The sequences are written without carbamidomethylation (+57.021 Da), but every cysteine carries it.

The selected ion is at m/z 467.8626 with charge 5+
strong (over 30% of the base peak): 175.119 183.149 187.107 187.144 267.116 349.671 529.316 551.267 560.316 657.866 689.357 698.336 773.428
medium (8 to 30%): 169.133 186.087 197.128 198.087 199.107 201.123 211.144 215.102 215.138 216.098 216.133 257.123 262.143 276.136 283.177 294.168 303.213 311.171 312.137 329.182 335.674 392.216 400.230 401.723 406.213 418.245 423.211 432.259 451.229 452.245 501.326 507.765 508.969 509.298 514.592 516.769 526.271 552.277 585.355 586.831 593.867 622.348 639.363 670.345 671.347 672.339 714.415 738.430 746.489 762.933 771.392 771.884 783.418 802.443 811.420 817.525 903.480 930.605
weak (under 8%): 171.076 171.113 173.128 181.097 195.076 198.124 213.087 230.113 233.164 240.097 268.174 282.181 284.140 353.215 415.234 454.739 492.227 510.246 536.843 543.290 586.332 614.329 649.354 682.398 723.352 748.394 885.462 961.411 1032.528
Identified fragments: 175.119 is y1 +R, 451.229 is y3 +FE, 773.428 is y6 +PPK, 529.316 is y8(2+) +KR, 353.215 is y8(3+), 586.831 is y9(2+) +D, 622.348 is y10(2+) +A, 415.234 is y10(3+), 657.866 is y11(2+) +A, 714.415 is y12(2+) +I, 762.933 is y13(2+) +P, 294.168 is b2 +RH, 423.211 is b3 +E, 551.267 is b4 +Q, 276.136 is b4(2+), 698.336 is b5 +F, 349.671 is b5(2+), 811.420 is b6 +I, 406.213 is b6(2+), 454.739 is b7(2+) +P, 649.354 is y11-17(2+), 670.345 is a5, 282.181 is PIA internal, 400.230 is DKR internal
Candidate: RHEQFIPIAADKRPPKFER, 99%
Mods: none
Theoretical neutral mass: 2334.2709 Da
Share of listed intensity explained: 34%
Cleavages seen: 13 of 18
Protein: Protein PRRC2C (PRRC2C, Q9Y520)
Position in protein: 1393-1411
Organism: Homo sapiens
Measured neutral mass: 2334.277 Da
Order taken from the database: R1-H2, K12-R13, P14-K16, F17-E18

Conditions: Sample origin: Homo sapiens. Recorded for this sample: material: cultured cells; fraction: HILIC fraction 14. Proteins were cut into peptides with trypsin. Note that fragmentation was by HCD.